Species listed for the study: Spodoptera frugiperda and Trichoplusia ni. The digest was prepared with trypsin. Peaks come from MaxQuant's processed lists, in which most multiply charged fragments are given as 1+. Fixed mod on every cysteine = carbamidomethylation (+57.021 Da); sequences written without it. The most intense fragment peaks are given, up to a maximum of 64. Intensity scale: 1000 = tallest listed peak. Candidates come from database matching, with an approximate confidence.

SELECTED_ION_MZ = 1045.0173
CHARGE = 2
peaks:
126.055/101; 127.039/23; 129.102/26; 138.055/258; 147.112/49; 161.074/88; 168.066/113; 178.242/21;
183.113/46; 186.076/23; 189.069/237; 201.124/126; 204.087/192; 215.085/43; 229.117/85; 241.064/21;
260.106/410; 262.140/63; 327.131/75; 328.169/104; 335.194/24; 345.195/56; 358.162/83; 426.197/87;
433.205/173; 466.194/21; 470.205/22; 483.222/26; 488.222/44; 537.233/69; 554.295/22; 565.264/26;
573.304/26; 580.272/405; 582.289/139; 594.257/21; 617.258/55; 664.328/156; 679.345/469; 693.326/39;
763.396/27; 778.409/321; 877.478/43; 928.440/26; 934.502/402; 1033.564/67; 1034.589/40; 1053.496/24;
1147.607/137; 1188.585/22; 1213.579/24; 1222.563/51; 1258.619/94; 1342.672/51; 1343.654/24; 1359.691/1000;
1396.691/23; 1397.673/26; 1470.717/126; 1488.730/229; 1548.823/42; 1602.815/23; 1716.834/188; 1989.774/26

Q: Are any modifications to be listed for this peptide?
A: Yes, specifically deamidation on N5.

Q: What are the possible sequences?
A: GMALN[Deamidated]LEPDNVGVVVFGNDK
Chance of being right: 0.99

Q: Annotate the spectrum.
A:
ion	m/z
y1-H2O+	129.102
y1+	147.112
a2+	161.074
b2+	189.069
int LN[Deamidated]-CO	201.124
int LN[Deamidated]	229.117
b3+	260.106
y2+	262.140
int PDN	327.131
int N[Deamidated]LE	358.162
int PDNV	426.197
y4+	433.205
b5-H2O+	470.205
int PDNVG	483.222
b5+	488.222
y5+	580.272
int PDNVGV	582.289
y6+	679.345
y7+	778.409
y8+	877.478
y9+	934.502
y10+	1033.564
y11+	1147.607
y13-NH3+	1342.672
y13+	1359.691
y14-H2O+	1470.717
y14+	1488.730
y16+	1716.834

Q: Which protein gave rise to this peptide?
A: ATP synthase subunit alpha (LOC118265881, A0A2H1W1X7, Spodoptera frugiperda), residues 105 to 124; the same sequence is also encoded elsewhere (other genes: 1).

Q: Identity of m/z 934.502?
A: m/z 934.502 is assigned as y9+, that is, the last 9 residues (GVVVFGNDK), charge 1+.

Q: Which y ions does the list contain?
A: y1, y2, y4, y5, y6, y7, y8, y9, y10, y11, y13, y14 and y16.

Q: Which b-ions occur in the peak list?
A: b2, b3 and b5.